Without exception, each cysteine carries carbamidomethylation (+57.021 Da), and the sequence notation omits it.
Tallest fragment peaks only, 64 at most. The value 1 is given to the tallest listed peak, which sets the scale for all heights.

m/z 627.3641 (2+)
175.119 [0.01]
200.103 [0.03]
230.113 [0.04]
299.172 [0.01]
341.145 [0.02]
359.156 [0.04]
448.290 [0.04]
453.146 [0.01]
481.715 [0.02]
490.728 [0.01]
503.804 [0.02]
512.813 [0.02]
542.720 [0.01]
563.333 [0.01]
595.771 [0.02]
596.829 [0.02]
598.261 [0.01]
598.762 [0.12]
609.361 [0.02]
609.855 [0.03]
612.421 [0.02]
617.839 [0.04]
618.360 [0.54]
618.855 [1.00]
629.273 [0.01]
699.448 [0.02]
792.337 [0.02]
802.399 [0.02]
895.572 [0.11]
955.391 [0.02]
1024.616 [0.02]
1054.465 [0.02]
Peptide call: QTEPVSPVLKR
Confidence in the match: very strong, 99%
Could also be: none
Chemical formula: C55H96N16O17
Monoisotopic mass: 1252.7139 Da
Error: -0.2 ppm
Matched intensity: 82%
Annotation:
175.119 [0.01] "y1"
200.103 [0.03] "?"
230.113 [0.04] "b2"
299.172 [0.01] "?"
341.145 [0.02] "b3-H2O"
359.156 [0.04] "b3"
448.290 [0.04] "y8(2+)"
453.146 [0.01] "?"
481.715 [0.02] "?"
490.728 [0.01] "?"
503.804 [0.02] "y9-H2O(2+)"
512.813 [0.02] "y9(2+)"
542.720 [0.01] "?"
563.333 [0.01] "y10(2+)"
595.771 [0.02] "?"
596.829 [0.02] "?"
598.261 [0.01] "?"
598.762 [0.12] "?"
609.361 [0.02] "?"
609.855 [0.03] "?"
612.421 [0.02] "y5"
617.839 [0.04] "?"
618.360 [0.54] "prec-H2O(2+)"
618.855 [1.00] "prec-NH3(2+)"
629.273 [0.01] "?"
699.448 [0.02] "y6"
792.337 [0.02] "?"
802.399 [0.02] "?"
895.572 [0.11] "y8"
955.391 [0.02] "?"
1024.616 [0.02] "y9"
1054.465 [0.02] "?"

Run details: The sample: run type: standard. Fragment ions were generated by HCD. Origin: chemical peptide synthesis.